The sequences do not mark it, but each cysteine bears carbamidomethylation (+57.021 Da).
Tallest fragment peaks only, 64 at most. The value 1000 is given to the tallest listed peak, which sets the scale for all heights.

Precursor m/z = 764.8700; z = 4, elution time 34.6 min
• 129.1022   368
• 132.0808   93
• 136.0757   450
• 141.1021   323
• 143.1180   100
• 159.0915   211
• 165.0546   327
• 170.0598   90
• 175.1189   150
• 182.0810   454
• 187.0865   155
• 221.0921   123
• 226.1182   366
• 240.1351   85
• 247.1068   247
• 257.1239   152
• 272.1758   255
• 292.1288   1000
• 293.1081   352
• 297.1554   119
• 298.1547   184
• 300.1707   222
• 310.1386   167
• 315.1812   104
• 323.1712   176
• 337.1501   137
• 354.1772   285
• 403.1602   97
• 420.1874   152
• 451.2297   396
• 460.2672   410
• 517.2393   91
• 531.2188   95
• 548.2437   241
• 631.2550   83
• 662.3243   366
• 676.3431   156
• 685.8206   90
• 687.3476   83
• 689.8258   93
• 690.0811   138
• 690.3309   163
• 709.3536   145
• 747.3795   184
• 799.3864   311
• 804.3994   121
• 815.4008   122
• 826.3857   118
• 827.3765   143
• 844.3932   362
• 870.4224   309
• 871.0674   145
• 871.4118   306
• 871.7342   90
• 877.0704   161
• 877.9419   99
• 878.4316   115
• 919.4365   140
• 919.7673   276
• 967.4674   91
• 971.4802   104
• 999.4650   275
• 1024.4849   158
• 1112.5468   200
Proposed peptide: LWKEEEDGQWKEEQKLEAHSDWVR via the M+1 peak (fairly high, 90%)
Elemental formula: C136H199N37O44 | Calculated mass: 3054.4472 Da | Taxon: Homo sapiens
Fragment assignments: 175.1189 y1; 460.2672 y3; 662.3243 y5; 799.3864 y6; 870.4224 y7; 999.4650 y8; 1112.5468 y9; 877.9419 y14(2+); 709.3536 y17(3+); 919.4365 y22(3+); 689.8258 y22(4+); 300.1707 b2; 815.4008 b6; 676.3431 y11-NH3(2+); 272.1758 a2; 451.2297 int LEAH; 159.0915 W immonium; 690.0811 y22(4+) M+1; 690.3309 y22(4+) M+2; 919.7673 y22(3+) M+1

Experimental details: The sample originates from Homo sapiens. Protein digestion was performed with trypsin. Precursor fragmentation: HCD.